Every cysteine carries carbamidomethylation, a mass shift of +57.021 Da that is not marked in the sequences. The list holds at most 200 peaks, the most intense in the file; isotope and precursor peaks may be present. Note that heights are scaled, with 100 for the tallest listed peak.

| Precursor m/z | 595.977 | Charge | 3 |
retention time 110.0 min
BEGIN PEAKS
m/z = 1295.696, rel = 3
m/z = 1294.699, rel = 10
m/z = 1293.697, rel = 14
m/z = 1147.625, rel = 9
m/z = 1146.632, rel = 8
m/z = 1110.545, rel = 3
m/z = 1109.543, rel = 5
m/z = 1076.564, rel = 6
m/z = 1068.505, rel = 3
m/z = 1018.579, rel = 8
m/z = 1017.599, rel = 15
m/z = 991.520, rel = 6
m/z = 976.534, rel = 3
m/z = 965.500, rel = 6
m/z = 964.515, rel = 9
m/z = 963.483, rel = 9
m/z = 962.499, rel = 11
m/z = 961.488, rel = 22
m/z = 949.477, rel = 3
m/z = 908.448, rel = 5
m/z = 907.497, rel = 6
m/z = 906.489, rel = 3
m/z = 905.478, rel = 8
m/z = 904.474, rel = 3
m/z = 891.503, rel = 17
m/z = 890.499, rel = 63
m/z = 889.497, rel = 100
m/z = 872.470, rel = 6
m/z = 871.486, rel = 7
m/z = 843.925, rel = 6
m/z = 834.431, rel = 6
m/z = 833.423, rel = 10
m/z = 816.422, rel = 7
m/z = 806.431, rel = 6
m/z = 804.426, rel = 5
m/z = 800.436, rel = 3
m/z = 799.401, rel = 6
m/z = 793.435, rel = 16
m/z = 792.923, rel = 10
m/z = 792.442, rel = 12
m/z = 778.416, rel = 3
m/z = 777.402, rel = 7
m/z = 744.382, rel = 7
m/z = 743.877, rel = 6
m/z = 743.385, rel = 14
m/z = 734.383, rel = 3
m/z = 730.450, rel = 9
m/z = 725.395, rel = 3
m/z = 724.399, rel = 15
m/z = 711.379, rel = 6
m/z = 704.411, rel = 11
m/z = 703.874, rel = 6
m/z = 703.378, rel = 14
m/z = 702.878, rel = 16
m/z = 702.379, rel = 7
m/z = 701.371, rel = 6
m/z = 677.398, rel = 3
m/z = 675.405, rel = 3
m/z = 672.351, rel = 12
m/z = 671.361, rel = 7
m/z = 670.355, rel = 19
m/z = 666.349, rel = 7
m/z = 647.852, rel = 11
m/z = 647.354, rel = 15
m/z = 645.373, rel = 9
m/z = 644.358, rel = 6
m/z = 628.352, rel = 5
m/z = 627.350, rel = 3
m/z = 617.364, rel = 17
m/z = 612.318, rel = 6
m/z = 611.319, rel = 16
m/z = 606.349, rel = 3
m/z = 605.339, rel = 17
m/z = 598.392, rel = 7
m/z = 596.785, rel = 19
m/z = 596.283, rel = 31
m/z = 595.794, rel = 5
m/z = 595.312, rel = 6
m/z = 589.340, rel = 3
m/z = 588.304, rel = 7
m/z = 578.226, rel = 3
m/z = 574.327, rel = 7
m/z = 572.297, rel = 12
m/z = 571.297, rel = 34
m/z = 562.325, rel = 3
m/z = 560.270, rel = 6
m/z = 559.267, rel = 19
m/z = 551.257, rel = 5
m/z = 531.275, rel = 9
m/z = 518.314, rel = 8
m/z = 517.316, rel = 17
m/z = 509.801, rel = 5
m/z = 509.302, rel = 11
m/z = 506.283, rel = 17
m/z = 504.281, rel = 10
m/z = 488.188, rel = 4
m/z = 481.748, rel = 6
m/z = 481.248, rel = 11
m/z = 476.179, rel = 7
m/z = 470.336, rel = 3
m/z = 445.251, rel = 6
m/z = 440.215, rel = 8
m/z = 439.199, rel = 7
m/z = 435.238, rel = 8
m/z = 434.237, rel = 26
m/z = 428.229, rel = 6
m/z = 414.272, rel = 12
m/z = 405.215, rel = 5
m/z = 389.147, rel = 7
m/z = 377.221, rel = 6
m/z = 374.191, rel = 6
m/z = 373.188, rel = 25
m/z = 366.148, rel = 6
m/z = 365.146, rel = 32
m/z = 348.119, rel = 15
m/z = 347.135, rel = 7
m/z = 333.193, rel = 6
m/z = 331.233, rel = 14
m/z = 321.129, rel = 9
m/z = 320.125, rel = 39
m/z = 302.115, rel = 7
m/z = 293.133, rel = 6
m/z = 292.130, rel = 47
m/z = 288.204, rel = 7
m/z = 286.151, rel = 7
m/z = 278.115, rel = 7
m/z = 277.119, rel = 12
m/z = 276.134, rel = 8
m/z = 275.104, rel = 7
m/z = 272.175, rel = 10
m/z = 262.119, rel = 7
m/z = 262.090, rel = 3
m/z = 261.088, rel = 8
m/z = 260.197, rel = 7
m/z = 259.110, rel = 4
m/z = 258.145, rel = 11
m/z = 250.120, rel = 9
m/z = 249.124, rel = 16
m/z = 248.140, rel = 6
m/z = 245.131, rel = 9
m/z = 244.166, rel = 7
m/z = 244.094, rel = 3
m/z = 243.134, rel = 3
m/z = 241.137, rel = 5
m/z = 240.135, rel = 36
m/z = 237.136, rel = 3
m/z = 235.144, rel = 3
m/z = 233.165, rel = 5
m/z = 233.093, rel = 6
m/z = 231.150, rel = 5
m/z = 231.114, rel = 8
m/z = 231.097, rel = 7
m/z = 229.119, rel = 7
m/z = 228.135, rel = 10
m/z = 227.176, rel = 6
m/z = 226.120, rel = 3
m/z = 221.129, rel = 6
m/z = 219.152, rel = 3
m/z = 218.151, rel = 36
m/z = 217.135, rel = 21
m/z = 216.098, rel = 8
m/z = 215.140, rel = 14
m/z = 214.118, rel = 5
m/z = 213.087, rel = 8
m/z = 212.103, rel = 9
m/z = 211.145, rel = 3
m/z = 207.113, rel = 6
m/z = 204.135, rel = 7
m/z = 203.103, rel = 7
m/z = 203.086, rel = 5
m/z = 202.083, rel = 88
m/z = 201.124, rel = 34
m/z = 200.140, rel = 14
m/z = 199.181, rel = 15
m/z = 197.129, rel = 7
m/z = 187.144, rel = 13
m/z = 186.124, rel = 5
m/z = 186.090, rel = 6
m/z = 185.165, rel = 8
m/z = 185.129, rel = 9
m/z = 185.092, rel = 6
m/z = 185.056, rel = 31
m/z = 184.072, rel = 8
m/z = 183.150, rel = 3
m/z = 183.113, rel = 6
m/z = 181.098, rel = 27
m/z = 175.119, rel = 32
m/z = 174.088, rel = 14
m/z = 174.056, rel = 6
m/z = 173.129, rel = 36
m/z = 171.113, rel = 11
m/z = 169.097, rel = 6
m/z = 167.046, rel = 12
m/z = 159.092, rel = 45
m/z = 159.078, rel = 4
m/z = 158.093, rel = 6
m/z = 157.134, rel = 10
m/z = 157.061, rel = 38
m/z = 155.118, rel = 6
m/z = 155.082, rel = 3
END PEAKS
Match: SNYQFEKPFQWLAK [high]
Chemical formula: C86H120N20O22
Intensity explained: 38%
Backbone bonds with an ion: 11 of 13
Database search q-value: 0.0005
Neutral mass: 1784.909 Da
Peak identities:
immonium W: 159.092
a2: 174.088
b2-H2O: 184.072
b2-NH3: 185.056
y2-H2O: 200.140
y2-NH3: 201.124
b2: 202.083
b2 iso1: 203.086
y2: 218.151
y2 iso1: 219.152
y3: 331.233
b3-H2O: 347.135
b3-NH3: 348.119
b3: 365.146
b3 iso1: 366.148
internal-PFQ: 373.188
internal-PFQ iso1: 374.191
internal-FEK: 405.215
internal-QWL: 428.229
internal-YQF: 439.199
y7++: 445.251
b4-NH3: 476.179
y8++: 509.302
y8++ iso1: 509.801
y4: 517.316
internal-PFQW: 559.267
internal-PFQW iso1: 560.270
y5-NH3: 628.352
y5: 645.373
y10++: 647.354
y10++ iso1: 647.852
internal-PFQWL: 672.351
y11-H2O++: 702.379
y11-NH3++: 702.878
y11-NH3++ iso1: 703.378
y11-NH3++ iso2: 703.874
y11++: 711.379
internal-PFQWLA: 743.385
internal-PFQWLA iso1: 744.382
y6: 792.442
y12++: 792.923
y7-NH3: 872.470
y7: 889.497
y7 iso1: 890.499
y7 iso2: 891.503
y8: 1017.599
y9: 1146.632
y10: 1293.697
y10 iso1: 1294.699
y10 iso2: 1295.696

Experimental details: The peptides come from proteins digested with trypsin. The spectra were recorded on Q Exactive.